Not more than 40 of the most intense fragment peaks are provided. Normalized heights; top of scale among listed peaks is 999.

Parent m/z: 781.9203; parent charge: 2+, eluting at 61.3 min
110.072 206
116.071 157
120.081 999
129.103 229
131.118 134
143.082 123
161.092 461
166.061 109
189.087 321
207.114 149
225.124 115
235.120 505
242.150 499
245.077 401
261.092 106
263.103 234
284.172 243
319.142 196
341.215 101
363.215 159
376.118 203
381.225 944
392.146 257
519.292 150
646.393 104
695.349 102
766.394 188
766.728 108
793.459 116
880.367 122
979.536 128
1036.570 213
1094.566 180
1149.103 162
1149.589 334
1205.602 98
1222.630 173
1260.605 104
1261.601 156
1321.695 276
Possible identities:
1) IQVQDWFSNGIKK - confident
Mods: none
Bonds covered: 6 of 12
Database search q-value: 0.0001
Protein match: E3 ubiquitin-protein ligase MYCBP2 (Mycbp2, Q7TPH6)
Identified fragments: y6 (646.39), y7 (793.46), y8 (979.54), y9 (1094.57), y10 (1222.63), y11 (1321.70), b2 (242.15), b3 (341.22), y1-H2O (129.10), y10-NH3 (1205.60), b2-NH3 (225.12), imm. F (120.08)

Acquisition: Organism: Mus musculus. NP40 lysis; anti-ARAF immunoprecipitation with protein-A magnetic beads; on-bead trypsin/LysC digestion; C18 StageTip desalting; nanoLC on a 50 cm C18 column; Q Exactive HF-X, data-dependent top-20 HCD, label-free. Recorded for this sample: strain: NRAS-mutated mouse melanoma cells; material: cultured melanoma cells; medium: HAM F-12 with 10% fetal bovine serum; extract: anti-ARAF immunoprecipitation, on-bead tryptic digest. Cleaved with trypsin. Note that the data were acquired on Q Exactive HF-X with HCD fragmentation.